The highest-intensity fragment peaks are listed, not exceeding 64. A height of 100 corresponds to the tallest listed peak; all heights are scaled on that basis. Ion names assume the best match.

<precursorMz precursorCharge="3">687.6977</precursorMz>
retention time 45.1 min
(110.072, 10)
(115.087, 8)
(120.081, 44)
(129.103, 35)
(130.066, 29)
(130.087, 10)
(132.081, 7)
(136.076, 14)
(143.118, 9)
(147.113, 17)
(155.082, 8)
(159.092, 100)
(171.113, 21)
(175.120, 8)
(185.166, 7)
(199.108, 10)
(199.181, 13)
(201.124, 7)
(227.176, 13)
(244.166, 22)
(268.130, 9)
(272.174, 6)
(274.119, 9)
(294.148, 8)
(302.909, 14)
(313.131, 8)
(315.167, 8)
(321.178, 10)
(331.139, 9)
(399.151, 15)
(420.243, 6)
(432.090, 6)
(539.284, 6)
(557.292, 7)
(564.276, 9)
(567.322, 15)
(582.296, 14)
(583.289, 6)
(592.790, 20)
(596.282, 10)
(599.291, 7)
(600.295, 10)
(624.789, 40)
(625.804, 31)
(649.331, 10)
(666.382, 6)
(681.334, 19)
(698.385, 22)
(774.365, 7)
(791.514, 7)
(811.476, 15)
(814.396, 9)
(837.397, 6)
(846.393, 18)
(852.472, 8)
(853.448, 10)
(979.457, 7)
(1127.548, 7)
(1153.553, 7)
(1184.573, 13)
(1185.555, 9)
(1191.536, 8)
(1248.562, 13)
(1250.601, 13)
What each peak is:
120.081  immonium F
129.103  y1-H2O
130.087  y1-NH3
147.113  y1
159.092  immonium W
321.178  y3
399.151  int. PGED
420.243  y4
539.284  b12-NH3²⁺
567.322  y5
625.804  y11²⁺
666.382  y6
698.385  b8
811.476  b9
852.472  y7
1153.553  y10
1250.601  y11
Peptide call: KVVADGAGLPGEDWVFVSSK (prob. 90%)
Elemental formula: C94H145N23O29; Monoisotopic mass: 2060.0579 Da; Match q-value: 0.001; Peptide ends: one end was not made by the enzyme

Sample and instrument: Source organism: Homo sapiens. Proteins were digested with trypsin. For these measurements the instrument was Orbitrap Fusion Lumos and fragmentation was done by HCD.